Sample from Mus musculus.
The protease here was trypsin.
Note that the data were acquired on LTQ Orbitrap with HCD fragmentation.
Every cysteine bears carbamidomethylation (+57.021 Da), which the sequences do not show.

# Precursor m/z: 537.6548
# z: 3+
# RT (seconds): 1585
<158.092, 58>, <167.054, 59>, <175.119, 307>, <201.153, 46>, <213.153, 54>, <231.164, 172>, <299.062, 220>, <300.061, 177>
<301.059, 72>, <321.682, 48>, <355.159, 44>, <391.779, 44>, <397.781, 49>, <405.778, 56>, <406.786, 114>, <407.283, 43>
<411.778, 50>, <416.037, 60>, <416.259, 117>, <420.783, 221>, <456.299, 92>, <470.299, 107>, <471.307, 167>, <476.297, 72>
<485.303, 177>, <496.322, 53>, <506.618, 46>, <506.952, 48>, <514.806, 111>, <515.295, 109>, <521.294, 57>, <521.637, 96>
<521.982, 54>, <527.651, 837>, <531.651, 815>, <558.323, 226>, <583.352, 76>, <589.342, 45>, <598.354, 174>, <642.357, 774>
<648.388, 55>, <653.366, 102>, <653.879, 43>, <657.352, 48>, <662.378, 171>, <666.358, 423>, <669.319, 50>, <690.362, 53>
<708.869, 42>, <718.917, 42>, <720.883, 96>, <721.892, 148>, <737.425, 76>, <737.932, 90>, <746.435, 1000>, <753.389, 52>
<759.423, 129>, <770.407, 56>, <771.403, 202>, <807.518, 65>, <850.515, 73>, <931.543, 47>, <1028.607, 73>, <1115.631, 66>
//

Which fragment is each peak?
y1-NH3 = 158.092, y1 = 175.119, y5^2+ = 321.682, internal PEQ = 355.159, b7-H2O^2+ = 411.778, y3 = 416.259, b7^2+ = 420.783, b8-H2O^2+ = 476.297, b8^2+ = 485.303, b4 = 496.322, y8^2+ = 514.806, p-H2O^3+ = 531.651, y9^2+ = 558.323, b5 = 583.352, b10-H2O^2+ = 589.342, b10^2+ = 598.354, y5 = 642.357, b11-H2O^2+ = 653.366, b11-NH3^2+ = 653.879, y11-H2O^2+ = 657.352, b11^2+ = 662.378, y11^2+ = 666.358, b12^2+ = 718.917, y12-H2O^2+ = 737.425, y12-NH3^2+ = 737.932, y12^2+ = 746.435, y6-H2O = 753.389, y6 = 771.403, y7 = 931.543, y8 = 1028.607, y9 = 1115.631

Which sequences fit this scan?
(+32.06)-SK(+32.06)SESPK(+32.06)EPEQLR
Chance of being right: 90%

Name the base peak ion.
The peak at m/z 746.435 comes from y12^2+, that is, the last 12 residues (KSESPKEPEQLR), charge 2+.

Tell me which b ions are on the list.
b4, b5, b7, b8, b10, b11 and b12.

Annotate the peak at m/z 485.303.
The ion at m/z 485.303 is b8^2+, corresponding to the first 8 residues (SKSESPKE), charge 2+.